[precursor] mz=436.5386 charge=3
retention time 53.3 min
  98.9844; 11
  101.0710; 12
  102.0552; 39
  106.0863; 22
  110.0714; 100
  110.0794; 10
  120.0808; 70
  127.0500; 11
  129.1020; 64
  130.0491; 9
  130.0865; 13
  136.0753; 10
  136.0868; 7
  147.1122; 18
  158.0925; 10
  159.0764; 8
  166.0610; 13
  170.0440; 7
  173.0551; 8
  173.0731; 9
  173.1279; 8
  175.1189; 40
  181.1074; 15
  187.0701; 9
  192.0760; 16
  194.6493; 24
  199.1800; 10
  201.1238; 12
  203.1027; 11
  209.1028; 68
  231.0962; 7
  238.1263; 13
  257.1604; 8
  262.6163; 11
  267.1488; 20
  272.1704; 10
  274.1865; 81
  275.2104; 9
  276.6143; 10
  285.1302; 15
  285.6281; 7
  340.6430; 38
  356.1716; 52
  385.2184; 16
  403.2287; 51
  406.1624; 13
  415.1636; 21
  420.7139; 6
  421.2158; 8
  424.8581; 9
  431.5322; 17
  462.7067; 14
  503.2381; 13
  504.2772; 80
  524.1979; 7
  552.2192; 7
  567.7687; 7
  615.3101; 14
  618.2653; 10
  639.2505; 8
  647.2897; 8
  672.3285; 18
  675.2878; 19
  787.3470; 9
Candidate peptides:
1) AHFFDGETEVR (confidence 99%)
Mods: none
Elemental formula: C58H82N16O19
Theoretical neutral mass: 1306.5942 Da
Error: -0.2 ppm
Share of listed intensity explained: 58%
Bonds covered: 9 of 10
Protein match: Multiple sugar-binding transporter ATP-binding protein (BATR1942_17375, A0ABN3ZJE3)
Protein positions: 353-363
Organism: Bacillus atrophaeus
Peak labels:
  98.9844; 11 "unknown"
  101.0710; 12 "unknown"
  102.0552; 39 "imm. E"
  106.0863; 22 "unknown"
  110.0714; 100 "imm. H"
  110.0794; 10 "unknown"
  120.0808; 70 "imm. F"
  127.0500; 11 "unknown"
  129.1020; 64 "unknown"
  130.0491; 9 "unknown"
  130.0865; 13 "unknown"
  136.0753; 10 "unknown"
  136.0868; 7 "unknown"
  147.1122; 18 "unknown"
  158.0925; 10 "y1-NH3"
  159.0764; 8 "internal-GE-CO"
  166.0610; 13 "unknown"
  170.0440; 7 "unknown"
  173.0551; 8 "internal-DG"
  173.0731; 9 "unknown"
  173.1279; 8 "unknown"
  175.1189; 40 "y1"
  181.1074; 15 "a2"
  187.0701; 9 "internal-GE"
  192.0760; 16 "unknown"
  194.6493; 24 "unknown"
  199.1800; 10 "unknown"
  201.1238; 12 "unknown"
  203.1027; 11 "internal-ET-CO"
  209.1028; 68 "b2"
  231.0962; 7 "internal-ET"
  238.1263; 13 "unknown"
  257.1604; 8 "y2-NH3"
  262.6163; 11 "unknown"
  267.1488; 20 "unknown"
  272.1704; 10 "unknown"
  274.1865; 81 "y2"
  275.2104; 9 "unknown"
  276.6143; 10 "unknown"
  285.1302; 15 "unknown"
  285.6281; 7 "unknown"
  340.6430; 38 "unknown"
  356.1716; 52 "b3"
  385.2184; 16 "y3-H2O"
  403.2287; 51 "y3"
  406.1624; 13 "unknown"
  415.1636; 21 "unknown"
  420.7139; 6 "unknown"
  421.2158; 8 "unknown"
  424.8581; 9 "unknown"
  431.5322; 17 "unknown"
  462.7067; 14 "unknown"
  503.2381; 13 "b4"
  504.2772; 80 "y4"
  524.1979; 7 "unknown"
  552.2192; 7 "unknown"
  567.7687; 7 "unknown"
  615.3101; 14 "y5-H2O"
  618.2653; 10 "b5"
  639.2505; 8 "unknown"
  647.2897; 8 "a6"
  672.3285; 18 "y6-H2O"
  675.2878; 19 "b6"
  787.3470; 9 "unknown"

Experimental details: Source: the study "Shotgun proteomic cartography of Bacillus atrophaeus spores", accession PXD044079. The sample material stems from Bacillus atrophaeus ATCC 9372. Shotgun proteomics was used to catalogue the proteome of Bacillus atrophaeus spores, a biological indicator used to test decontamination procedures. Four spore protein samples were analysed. Sample conditions: strain: ATCC 9372; material: spores; extract: SDS-PAGE single band, trypsin digest. The peptides come from proteins digested with trypsin. Spectrometer: Q Exactive HF.